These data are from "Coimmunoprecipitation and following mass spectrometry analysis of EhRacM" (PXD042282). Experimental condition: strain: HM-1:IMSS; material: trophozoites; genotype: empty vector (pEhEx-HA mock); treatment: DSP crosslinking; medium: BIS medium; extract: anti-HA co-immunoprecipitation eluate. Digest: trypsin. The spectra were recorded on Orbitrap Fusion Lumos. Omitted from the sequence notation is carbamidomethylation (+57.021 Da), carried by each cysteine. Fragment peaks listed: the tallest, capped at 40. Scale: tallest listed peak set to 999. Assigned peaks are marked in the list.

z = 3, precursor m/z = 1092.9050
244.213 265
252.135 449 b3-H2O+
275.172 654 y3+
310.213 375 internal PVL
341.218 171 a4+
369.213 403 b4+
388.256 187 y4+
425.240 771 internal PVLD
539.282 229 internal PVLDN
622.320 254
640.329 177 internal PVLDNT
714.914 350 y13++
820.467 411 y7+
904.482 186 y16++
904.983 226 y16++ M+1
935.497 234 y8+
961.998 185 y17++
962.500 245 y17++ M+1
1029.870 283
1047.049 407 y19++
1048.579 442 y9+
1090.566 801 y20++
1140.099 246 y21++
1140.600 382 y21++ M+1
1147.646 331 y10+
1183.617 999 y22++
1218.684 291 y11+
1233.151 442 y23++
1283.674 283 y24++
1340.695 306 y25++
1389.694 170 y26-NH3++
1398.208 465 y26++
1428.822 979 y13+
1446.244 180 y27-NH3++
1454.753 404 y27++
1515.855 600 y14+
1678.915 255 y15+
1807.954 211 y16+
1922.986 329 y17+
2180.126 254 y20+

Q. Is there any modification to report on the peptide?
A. No modifications to list.

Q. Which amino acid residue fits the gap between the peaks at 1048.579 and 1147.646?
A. Delta = 99.067; match: valine (V) (residue mass 99.068).

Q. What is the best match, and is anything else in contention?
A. ATPVLDNTVSVSGIDEYSPLAVIDREFIAGK
Probability: 0.99
Other contenders: none in contention

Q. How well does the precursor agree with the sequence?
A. The calculated m/z comes out at 1092.9048, for an error of +0.2 ppm.

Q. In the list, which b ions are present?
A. b4.